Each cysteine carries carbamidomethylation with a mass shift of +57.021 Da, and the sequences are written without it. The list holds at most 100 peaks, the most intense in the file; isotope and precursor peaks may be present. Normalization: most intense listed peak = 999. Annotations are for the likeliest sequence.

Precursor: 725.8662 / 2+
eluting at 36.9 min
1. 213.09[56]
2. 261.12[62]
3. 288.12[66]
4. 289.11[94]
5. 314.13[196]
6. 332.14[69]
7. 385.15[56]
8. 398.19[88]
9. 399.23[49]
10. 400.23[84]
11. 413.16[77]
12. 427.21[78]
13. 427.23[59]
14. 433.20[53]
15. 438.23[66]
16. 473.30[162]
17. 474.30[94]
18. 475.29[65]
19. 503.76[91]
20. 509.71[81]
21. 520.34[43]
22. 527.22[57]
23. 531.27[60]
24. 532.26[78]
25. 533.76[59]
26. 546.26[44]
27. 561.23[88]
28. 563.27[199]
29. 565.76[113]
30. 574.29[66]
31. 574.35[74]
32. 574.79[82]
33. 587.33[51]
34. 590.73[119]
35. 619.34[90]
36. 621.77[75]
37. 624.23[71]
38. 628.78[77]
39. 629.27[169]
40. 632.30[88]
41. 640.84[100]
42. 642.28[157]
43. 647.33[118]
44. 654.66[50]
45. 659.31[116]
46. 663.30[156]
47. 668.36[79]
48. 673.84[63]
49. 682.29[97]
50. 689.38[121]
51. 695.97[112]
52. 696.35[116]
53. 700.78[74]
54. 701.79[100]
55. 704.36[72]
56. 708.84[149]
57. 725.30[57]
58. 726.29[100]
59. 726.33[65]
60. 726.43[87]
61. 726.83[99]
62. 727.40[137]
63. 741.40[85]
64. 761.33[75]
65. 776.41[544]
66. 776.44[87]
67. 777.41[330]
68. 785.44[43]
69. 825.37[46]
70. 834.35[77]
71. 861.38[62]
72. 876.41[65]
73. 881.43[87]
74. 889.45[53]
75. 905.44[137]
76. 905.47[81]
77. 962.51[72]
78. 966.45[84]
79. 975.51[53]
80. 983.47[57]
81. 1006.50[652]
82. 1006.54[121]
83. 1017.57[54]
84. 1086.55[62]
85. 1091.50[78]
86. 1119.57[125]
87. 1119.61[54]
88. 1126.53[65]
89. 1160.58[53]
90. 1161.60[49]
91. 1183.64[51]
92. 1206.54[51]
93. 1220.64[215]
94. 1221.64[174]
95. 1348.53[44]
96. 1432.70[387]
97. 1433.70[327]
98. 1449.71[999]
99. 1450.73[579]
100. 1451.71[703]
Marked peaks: y4 at 473.30 | y5 at 574.35 | y6 at 689.38 | y7 at 776.41 | y8 at 905.47 | y9 at 1006.50 | y9 2+ at 503.76 | y10 at 1119.61 | y11 at 1220.64 | b3 at 332.14 | b10 at 1091.50 | b2-H2O at 213.09 | b3-H2O at 314.13 | b4-H2O at 427.21 | y4 iso1 at 474.30 | y7 iso1 at 777.41 | y11 iso1 at 1221.64
Best candidate: TETITESDTINVK
Match confidence: very high
Elemental formula: C60H103N15O26
Monoisotopic mass: 1449.7199 Da
Intensity explained: 25%
Measured neutral mass: 1449.718 Da
Residues the ladder does not order: T1-E2, N11-K13

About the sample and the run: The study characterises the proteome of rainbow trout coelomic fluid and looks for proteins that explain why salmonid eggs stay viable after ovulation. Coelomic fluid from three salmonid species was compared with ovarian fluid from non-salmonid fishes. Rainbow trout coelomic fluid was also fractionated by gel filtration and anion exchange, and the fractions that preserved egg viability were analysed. Protein cleavage by trypsin. Instrument: timsTOF Pro.